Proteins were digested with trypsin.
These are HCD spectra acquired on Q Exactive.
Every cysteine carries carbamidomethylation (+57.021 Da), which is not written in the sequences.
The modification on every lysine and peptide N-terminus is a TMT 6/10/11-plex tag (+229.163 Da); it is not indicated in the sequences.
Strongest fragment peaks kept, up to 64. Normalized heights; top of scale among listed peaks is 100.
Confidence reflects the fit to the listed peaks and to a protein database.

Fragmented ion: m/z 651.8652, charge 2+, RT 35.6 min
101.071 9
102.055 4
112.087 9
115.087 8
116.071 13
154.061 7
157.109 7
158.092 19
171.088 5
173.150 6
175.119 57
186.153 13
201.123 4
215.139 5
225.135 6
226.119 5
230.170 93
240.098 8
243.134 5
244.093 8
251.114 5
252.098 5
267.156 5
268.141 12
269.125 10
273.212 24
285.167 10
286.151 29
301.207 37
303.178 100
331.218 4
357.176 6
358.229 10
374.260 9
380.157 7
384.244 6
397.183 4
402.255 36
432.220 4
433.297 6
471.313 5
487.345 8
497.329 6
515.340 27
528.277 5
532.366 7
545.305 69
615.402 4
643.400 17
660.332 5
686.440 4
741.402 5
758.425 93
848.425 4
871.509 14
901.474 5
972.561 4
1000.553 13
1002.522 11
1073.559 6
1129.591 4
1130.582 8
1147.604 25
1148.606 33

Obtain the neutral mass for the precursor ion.
With 1.00728 as the proton mass, (m/z − 1.00728) × 2 = 1301.716 Da.

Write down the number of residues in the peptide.
It has 9 residues.

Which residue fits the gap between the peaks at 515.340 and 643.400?
The distance between the peaks is 128.060, which fits the residue mass of glutamine (Q), 128.059.

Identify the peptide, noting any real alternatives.
ATLQDLEQR
Assignment confidence: 99%

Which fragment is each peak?
303.178 y(2)+; 758.425 b(5)+; 230.170 whole tag; 545.305 y(4)+; 175.119 y(1)+; 301.207 b(1)+; 402.255 b(2)+; 286.151 y(2)-NH3+; 515.340 b(3)+; 273.212 a(1)+; 158.092 y(1)-NH3+; 643.400 b(4)+; 871.509 b(6)+; 1000.553 b(7)+; 1002.522 y(8)+; 285.167 y(2)-H2O+; 101.071 immonium Q; 374.260 a(2)+; 112.087 immonium R-NH3; 244.093 int QD; 487.345 a(3)+; 157.109 y(1)-H2O+; 497.329 b(3)-H2O+; 384.244 b(2)-H2O+; 357.176 int LQD; 660.332 y(5)+; 215.139 int TL; 528.277 y(4)-NH3+; 741.402 b(5)-NH3+; 901.474 y(7)+; 243.134 int LE; 615.402 a(4)+; 972.561 a(7)+; 432.220 y(3)+; 102.055 immonium E

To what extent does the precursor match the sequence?
Against the calculated m/z of 651.8644, the error is +1.2 ppm.

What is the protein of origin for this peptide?
Dystrophin (Dmd, P11531), residues 2508 to 2516.